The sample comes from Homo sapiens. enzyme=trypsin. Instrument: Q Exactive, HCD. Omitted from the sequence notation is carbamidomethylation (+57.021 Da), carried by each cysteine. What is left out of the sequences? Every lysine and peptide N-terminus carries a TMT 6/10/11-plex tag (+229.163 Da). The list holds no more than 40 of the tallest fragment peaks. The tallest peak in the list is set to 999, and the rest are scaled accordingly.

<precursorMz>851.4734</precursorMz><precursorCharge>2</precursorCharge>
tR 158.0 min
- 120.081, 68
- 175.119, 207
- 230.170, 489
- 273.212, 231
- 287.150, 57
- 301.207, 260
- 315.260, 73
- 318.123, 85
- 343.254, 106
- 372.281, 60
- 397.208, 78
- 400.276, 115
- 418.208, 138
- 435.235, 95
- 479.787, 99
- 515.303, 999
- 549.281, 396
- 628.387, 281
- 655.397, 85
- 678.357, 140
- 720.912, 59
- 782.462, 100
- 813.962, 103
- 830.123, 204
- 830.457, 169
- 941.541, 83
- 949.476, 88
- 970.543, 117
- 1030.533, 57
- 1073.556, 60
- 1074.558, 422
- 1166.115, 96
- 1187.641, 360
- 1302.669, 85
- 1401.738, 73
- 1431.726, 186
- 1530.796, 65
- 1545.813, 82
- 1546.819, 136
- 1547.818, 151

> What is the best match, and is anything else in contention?
AVDIPGLEAATPYR
Est. probability: 0.99

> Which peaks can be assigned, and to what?
b3 at 515.303, intact tag at 230.170, y10 at 1074.558, y11 at 1187.641, b4 at 628.387, b1 at 301.207, a1 at 273.212, y1 at 175.119, y6 at 678.357, y3-NH3 at 418.208, b2 at 400.276, b6 at 782.462, y3 at 435.235, y12 at 1302.669, internal PGLE at 397.208, y13 at 1401.738, a2 at 372.281
Further peaks fit a co-eluting peptide: LTGM(ox)AFRVPTANVSVVDLTCR/3 at m/z 851.45, with y4 at 549.281, y8 at 949.476, y13 at 1431.726, y14 at 1530.796